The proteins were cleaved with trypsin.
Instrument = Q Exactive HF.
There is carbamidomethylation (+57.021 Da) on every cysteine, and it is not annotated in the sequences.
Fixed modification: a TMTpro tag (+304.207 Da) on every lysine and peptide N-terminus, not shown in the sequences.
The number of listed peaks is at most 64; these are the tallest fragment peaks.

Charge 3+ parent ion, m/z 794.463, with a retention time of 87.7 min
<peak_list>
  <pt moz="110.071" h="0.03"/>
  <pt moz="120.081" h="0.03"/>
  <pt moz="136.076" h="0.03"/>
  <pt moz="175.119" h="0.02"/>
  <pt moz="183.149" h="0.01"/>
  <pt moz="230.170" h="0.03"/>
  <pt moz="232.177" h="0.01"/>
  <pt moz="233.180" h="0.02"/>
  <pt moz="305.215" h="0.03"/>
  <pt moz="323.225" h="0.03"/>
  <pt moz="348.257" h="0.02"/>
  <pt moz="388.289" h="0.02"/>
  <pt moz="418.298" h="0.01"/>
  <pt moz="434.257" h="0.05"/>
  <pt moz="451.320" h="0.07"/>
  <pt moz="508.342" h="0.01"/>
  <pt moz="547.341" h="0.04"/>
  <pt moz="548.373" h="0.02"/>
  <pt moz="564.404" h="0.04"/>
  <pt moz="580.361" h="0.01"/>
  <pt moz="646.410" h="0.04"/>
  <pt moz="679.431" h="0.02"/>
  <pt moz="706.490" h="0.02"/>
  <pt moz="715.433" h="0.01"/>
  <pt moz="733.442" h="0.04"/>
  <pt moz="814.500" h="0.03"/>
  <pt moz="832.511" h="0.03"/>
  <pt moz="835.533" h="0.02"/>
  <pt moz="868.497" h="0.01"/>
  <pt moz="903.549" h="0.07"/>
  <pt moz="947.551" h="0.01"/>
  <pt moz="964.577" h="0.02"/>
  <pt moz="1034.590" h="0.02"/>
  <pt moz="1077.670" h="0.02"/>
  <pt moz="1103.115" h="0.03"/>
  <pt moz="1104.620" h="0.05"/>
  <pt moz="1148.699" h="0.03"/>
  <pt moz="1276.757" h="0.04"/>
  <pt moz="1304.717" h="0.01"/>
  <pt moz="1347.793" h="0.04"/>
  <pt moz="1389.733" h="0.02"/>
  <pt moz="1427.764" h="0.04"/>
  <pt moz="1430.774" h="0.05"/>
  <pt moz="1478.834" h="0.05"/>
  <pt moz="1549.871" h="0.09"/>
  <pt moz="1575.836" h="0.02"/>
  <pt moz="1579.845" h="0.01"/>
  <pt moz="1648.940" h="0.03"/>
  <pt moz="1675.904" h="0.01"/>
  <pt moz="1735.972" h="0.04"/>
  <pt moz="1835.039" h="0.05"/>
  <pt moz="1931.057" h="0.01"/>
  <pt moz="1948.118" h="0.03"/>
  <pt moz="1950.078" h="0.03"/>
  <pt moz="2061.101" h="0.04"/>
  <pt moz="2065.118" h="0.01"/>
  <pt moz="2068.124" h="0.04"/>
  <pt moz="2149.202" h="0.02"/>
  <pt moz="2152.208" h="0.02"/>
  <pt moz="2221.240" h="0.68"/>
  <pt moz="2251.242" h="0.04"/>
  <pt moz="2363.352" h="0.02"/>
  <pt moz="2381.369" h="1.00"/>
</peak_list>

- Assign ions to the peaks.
  cleaved tag at 305.215, b1 at 434.257, y1 at 451.320, b2 at 547.341, b3 at 646.410, y3 at 706.490, b4-H2O at 715.433, b4 at 733.442, b5-H2O at 814.500, b5 at 832.511, y4 at 835.533, y13++ at 868.497, b6 at 903.549, y5-NH3 at 947.551, y5 at 964.577, b7 at 1034.590, y6 at 1077.670, y7 at 1148.699, y8 at 1276.757, b10 at 1304.717, y9 at 1347.793, y10 at 1478.834, y11 at 1549.871, y12 at 1648.940, b13 at 1675.904, y13 at 1735.972, y14 at 1835.039, b15 at 1931.057, y15 at 1948.118, p at 2381.369

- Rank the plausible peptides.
  1. EIVSVAMAQALEEVRK (confidence 0.99)